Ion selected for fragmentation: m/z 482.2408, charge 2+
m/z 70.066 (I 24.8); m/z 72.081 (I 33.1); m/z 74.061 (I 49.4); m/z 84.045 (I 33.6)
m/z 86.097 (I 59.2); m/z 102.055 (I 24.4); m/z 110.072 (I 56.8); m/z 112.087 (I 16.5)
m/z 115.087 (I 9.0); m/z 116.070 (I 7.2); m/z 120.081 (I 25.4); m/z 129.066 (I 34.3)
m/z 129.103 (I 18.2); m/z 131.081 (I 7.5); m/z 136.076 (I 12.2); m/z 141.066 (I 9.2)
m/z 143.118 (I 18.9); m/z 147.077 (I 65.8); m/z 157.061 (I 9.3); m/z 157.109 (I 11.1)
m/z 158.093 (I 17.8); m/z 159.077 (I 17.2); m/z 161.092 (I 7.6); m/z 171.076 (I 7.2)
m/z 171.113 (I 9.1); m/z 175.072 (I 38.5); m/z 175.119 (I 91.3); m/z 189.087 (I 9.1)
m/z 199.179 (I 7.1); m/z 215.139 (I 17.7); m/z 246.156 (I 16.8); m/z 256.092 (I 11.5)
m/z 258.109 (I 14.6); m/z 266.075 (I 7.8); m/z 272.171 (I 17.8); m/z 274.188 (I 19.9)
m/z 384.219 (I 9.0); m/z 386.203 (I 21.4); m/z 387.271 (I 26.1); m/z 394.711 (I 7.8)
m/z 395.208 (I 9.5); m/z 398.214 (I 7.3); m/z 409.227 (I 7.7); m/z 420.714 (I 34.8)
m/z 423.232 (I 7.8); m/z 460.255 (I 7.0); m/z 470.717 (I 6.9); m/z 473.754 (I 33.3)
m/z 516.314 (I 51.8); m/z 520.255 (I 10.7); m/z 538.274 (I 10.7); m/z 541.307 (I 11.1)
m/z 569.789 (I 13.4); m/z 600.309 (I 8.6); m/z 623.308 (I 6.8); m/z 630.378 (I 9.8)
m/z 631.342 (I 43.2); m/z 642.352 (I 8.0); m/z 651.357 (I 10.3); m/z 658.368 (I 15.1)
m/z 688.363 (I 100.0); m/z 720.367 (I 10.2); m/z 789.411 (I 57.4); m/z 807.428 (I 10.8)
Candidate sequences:
1. SSTGDELVR - 99%
Formula: C38H66N12O17 | Mass error: +0.2 ppm | Intensity explained: 61% | Bond coverage: 7 of 8 | Source protein: Large ribosomal subunit assembly factor BipA (typA, Q0RCR8) | Residues: 554-562 | Organism: Frankia alni | Observed mass: 962.467 Da | Residues whose order the peaks leave open: none
Peaks accounted for:
ion	m/z
imm. V	72.081
imm. T	74.061
imm. E-H2O	84.045
imm. L/I	86.097
imm. E	102.055
imm. R-NH3	112.087
int. TG-CO	131.081
int. TG-H2O	141.066
a2	147.077
b2-H2O	157.061
y1-H2O	157.109
y1-NH3	158.093
int. TG	159.077
int. ST-CO	161.092
int. ST-H2O	171.076
b2	175.072
y1	175.119
int. ST	189.087
b3-H2O	258.109
y2	274.188
y7-H2O²⁺	386.203
y3	387.271
y7²⁺	395.208
y4	516.314
y5	631.342
y6	688.363
y7	789.411

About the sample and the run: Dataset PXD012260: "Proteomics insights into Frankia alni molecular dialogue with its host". The sample is from Frankia alni ACN14a. Conditions of this sample: strain: ACN14a. The peptides result from digestion with trypsin. The mass spectrometer was Q Exactive.